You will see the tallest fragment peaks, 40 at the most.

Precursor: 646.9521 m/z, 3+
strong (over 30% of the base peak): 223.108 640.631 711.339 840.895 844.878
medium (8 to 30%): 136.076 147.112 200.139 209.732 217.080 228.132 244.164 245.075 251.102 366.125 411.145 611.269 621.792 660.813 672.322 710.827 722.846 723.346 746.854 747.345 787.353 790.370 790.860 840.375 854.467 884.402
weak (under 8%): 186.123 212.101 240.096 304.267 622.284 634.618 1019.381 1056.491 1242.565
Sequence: SYDETTGESDHQQWKK (0.90)
Modified residues: none; Residues whose order the peaks leave open: S1-Y2, G7-D10, H11-K15
Interpreted peaks: 223.108 (a2), 844.878 (y14^2+), 136.076 (immonium Y), 672.322 (y11^2+), 723.346 (y12^2+ isotope), 251.102 (b2), 722.846 (y12^2+), 854.467 (y6), 621.792 (y10^2+), 787.353 (y13^2+), 366.125 (b3), 147.112 (y1), 1242.565 (y10)

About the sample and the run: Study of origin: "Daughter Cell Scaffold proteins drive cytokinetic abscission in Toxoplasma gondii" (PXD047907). The sample material stems from Toxoplasma gondii GT1. Peptides were produced with trypsin as the protease. The experiment used Q Exactive as its mass spectrometer.